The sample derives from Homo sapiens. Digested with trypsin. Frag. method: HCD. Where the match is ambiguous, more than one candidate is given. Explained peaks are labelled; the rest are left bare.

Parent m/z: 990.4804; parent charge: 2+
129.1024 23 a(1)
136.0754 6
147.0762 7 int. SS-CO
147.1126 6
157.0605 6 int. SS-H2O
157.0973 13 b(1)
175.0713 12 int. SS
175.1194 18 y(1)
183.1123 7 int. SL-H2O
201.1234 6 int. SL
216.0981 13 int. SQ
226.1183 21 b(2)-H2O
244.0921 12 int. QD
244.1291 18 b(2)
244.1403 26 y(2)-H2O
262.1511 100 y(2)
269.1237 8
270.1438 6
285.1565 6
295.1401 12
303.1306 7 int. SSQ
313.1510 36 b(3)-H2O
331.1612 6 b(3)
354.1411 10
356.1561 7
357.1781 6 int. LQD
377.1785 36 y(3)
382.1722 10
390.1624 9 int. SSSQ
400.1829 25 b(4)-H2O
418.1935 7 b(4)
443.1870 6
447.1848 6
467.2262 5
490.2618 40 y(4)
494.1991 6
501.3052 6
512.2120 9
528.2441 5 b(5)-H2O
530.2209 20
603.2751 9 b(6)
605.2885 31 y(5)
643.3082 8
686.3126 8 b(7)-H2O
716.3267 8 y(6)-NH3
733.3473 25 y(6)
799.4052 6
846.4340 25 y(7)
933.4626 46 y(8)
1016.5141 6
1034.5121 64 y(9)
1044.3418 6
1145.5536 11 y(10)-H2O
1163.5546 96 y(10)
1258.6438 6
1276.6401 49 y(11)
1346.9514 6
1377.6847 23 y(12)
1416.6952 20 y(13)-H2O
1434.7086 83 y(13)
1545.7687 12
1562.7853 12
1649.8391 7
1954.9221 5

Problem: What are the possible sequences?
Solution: (+43.01)-LSSSQGTIETSLQDIDSR (confidence 0.99)

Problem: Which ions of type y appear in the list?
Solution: y1, y2, y3, y4, y5, y6, y7, y8, y9, y10, y11, y12 and y13.

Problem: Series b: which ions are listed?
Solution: b1, b2, b3, b4 and b6.

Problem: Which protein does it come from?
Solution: Serine/threonine-protein kinase TBK1 (TBK1, Q9UHD2), residues 508 to 525.